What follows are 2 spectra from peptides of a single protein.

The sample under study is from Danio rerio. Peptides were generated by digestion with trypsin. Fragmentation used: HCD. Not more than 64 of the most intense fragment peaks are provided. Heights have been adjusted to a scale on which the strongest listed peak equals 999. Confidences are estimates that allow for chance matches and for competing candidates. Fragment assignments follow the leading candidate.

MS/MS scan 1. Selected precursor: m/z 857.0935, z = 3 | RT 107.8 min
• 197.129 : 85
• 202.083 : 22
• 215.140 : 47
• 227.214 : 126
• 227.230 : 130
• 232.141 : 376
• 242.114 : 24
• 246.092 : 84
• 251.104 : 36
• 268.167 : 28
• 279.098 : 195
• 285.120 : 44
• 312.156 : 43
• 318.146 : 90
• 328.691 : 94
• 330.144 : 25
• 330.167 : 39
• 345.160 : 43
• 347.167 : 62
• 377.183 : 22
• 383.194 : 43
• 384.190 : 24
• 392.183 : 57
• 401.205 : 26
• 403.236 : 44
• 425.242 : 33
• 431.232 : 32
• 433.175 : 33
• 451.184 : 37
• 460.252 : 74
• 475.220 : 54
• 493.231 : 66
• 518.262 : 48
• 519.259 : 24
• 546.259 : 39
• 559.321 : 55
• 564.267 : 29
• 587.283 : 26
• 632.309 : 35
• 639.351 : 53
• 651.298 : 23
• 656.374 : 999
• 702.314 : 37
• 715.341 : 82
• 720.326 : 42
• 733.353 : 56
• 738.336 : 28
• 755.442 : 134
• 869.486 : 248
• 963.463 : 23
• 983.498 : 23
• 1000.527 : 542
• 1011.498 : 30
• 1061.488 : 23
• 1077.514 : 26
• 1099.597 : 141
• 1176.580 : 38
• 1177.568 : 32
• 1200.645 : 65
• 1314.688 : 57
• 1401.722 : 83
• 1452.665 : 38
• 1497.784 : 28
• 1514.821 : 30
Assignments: internal VP 197.129, internal SN 202.083, internal IT 215.140, y2 232.141, internal SPG 242.114, internal MN 246.092, a2 251.104, b2 279.098, internal DIT-H2O 312.156, internal PGY 318.146, y6 2+ 328.691, y3-NH3 330.144, internal DIT 330.167, internal VMN 345.160, y3 347.167, b3 392.183, internal DITA 401.205, internal PVID 425.242, internal PGYL 431.232, y4 460.252, b4-H2O 475.220, b4 493.231, internal PGYLS 518.262, b5-H2O 546.259, y5 559.321, b5 564.267, internal PGYLSN 632.309, y6-NH3 639.351, b6 651.298, y6 656.374, b7-H2O 720.326, b7 738.336, y7 755.442, y8 869.486, y9-NH3 983.498, y9 1000.527, y10 1099.597, y11 1200.645, y12 1314.688, y13 1401.722, b14-H2O 1452.665, y14-NH3 1497.784
Best candidate: YDITASSPGYLSNTVMNVPVIDGR
Probability correct: 99%

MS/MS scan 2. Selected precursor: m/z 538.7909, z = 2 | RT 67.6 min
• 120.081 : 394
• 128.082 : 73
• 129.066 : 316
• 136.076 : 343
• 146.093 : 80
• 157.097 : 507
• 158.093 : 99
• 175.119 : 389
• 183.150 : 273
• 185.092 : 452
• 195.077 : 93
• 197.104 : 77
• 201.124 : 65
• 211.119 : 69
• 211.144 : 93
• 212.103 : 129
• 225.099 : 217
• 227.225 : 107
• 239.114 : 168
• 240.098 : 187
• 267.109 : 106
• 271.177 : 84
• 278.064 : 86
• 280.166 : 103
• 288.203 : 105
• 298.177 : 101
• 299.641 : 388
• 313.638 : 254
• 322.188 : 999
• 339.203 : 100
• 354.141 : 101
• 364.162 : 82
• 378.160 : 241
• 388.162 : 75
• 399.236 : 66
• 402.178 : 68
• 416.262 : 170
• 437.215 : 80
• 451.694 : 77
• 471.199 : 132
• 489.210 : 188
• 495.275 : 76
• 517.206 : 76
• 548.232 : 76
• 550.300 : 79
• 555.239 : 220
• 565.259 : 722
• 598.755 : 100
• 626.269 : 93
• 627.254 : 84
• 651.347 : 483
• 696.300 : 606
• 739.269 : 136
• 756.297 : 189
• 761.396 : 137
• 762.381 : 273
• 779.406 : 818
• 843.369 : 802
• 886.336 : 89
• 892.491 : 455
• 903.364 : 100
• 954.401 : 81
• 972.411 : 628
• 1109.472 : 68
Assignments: F immonium 120.081, a2 157.097, y1-NH3 158.093, y1 175.119, b2 185.092, b3-H2O 280.166, b3 298.177, y2 322.188, internal PIQ 339.203, y3 437.215, y8 2+ 495.275, y4 550.300, y5 651.347, y6-H2O 761.396, y6-NH3 762.381, y6 779.406, y7 892.491
Best candidate: SPIQTLDFR
Probability correct: 99%

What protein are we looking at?
Carboxypeptidase D, b (cpdb, E7FFQ7).

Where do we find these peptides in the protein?
YDITASSPGYLSNTVMNVPVIDGR (358-381), SPIQTLDFR (422-430).

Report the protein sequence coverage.
Coverage 3% (33/1275 residues).